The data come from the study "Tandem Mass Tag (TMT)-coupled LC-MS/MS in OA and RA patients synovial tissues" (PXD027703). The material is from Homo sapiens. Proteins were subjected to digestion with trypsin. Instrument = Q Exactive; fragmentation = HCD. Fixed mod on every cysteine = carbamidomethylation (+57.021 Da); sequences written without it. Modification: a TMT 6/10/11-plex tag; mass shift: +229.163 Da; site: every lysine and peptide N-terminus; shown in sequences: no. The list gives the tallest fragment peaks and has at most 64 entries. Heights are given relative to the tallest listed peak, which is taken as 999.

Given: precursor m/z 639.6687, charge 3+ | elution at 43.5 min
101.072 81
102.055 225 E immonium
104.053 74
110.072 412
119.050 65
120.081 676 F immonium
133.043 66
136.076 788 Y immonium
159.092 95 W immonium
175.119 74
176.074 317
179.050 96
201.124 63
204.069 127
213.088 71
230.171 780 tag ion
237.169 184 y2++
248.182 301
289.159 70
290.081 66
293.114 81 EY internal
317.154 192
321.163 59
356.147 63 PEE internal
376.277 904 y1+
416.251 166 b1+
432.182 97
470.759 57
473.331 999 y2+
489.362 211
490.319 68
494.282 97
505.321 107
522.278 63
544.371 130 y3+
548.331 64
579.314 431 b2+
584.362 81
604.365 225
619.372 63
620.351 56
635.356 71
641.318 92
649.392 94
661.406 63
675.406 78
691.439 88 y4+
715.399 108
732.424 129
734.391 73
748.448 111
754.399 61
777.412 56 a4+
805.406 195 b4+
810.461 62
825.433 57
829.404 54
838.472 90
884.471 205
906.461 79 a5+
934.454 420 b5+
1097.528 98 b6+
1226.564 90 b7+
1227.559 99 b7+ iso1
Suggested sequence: WYPEEYEFAPK
Probability correct: 99%
Modifications: only the fixed ones | Calculated mass: 1915.9762 Da | Precursor error: +4.2 ppm | Matched intensity: 59% | Backbone bonds with an ion: 9 of 10 | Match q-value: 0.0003 | Protein: Oligoribonuclease, mitochondrial (REXO2, Q9Y3B8) | Location: 179-189 | Neutral mass: 1915.984 Da
Further peaks fit a co-eluting peptide: TYM[Oxidation]LAFDVNDEK, 3+, precursor 640.67. Ions: b2+ 494.282, y2+ 505.321, y3+ 620.351, b3+ 641.318, y4+ 734.391, b4+ 754.399